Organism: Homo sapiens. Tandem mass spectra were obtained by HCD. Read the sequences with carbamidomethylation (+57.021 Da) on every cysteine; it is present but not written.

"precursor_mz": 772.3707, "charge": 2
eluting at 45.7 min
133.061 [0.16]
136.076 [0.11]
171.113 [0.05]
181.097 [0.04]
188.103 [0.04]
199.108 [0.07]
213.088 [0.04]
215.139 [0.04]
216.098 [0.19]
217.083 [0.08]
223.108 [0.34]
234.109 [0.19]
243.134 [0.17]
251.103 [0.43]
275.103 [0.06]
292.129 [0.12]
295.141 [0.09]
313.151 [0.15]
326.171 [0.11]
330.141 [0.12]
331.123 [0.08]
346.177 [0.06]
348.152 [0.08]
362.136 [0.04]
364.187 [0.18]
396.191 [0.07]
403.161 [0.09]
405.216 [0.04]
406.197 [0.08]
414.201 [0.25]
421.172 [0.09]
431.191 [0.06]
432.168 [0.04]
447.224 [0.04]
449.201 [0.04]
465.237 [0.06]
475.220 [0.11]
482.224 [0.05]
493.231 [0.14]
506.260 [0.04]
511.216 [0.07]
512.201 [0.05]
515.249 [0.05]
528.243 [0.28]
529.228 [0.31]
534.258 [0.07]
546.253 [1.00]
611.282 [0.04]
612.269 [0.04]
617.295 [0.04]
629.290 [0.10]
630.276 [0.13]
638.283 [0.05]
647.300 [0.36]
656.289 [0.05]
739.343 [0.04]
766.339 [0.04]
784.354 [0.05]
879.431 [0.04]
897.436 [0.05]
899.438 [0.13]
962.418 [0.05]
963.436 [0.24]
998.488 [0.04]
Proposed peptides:
  SYIEYQLTPTNTN (99%)
Modified residues: none
Formula: C68H102N16O25
Precursor error: +4.3 ppm
Matched intensity: 84%
Bond coverage: 11 of 12
Residues whose order the peaks leave open: S1-Y2
Fragment annotation: 133.061 (y1), 234.109 (y2), 348.152 (y3), 449.201 (y4), 546.253 (y5), 647.300 (y6), 251.103 (b2), 364.187 (b3), 493.231 (b4), 656.289 (b5), 784.354 (b6), 897.436 (b7), 998.488 (b8), 216.098 (y2-H2O), 217.083 (y2-NH3), 330.141 (y3-H2O), 331.123 (y3-NH3), 431.191 (y4-H2O), 528.243 (y5-H2O), 529.228 (y5-NH3), 629.290 (y6-H2O), 630.276 (y6-NH3), 346.177 (b3-H2O), 475.220 (b4-H2O), 638.283 (b5-H2O), 766.339 (b6-H2O), 879.431 (b7-H2O), 223.108 (a2), 465.237 (a4), 171.113 (internal TP-CO), 181.097 (internal TP-H2O), 199.108 (internal TP), 215.139 (internal LT), 243.134 (internal IE), 292.129 (internal YQ), 295.141 (internal PTN-H2O), 313.151 (internal PTN), 403.161 (internal EYQ-H2O), 405.216 (internal YQL), 406.197 (internal YIE), 414.201 (internal TPTN), 421.172 (internal EYQ), 506.260 (internal YQLT), 534.258 (internal IEYQ), 136.076 (Imm-Y)